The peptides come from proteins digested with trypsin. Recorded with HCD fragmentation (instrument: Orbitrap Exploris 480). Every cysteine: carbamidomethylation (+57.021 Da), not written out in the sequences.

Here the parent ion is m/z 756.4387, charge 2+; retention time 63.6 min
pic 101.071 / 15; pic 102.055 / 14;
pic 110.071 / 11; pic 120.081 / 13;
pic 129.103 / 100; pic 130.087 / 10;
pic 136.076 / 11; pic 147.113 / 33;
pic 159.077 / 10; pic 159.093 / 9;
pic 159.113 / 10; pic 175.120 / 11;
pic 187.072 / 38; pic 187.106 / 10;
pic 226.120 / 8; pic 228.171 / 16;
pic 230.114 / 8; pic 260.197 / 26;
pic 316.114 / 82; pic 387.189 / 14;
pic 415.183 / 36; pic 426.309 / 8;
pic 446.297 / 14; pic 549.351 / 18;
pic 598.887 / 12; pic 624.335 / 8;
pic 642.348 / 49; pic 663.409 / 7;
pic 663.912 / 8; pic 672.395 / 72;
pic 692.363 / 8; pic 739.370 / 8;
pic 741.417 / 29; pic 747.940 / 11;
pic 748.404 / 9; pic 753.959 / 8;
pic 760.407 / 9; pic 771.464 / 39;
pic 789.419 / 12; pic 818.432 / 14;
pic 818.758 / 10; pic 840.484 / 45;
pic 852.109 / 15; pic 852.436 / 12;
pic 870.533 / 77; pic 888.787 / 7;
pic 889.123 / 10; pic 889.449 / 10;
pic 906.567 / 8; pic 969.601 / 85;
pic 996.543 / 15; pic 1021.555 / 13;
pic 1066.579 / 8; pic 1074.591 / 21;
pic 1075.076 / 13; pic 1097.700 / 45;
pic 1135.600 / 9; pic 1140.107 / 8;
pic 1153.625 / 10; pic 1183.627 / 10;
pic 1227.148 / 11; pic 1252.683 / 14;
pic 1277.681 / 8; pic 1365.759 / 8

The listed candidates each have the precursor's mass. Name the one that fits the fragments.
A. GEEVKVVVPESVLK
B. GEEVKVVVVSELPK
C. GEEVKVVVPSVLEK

A

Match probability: 0.99
Assignments: 102.055 -> imm E, 129.103 -> y1-H2O, 130.087 -> y1-NH3, 147.113 -> y1, 159.077 -> a2, 187.072 -> b2, 228.171 -> int. VK, 260.197 -> y2, 316.114 -> b3, 387.189 -> a4, 415.183 -> b4, 426.309 -> int. VKVV, 446.297 -> y4, 549.351 -> y10++, 598.887 -> y11++, 624.335 -> b6-H2O, 642.348 -> b6, 663.409 -> y12++, 663.912 -> y12++ isotope, 672.395 -> y6, 741.417 -> b7, 771.464 -> y7, 840.484 -> b8, 870.533 -> y8, 969.601 -> y9, 1066.579 -> b10, 1097.700 -> y10, 1135.600 -> b11-H2O, 1252.683 -> b12, 1365.759 -> b13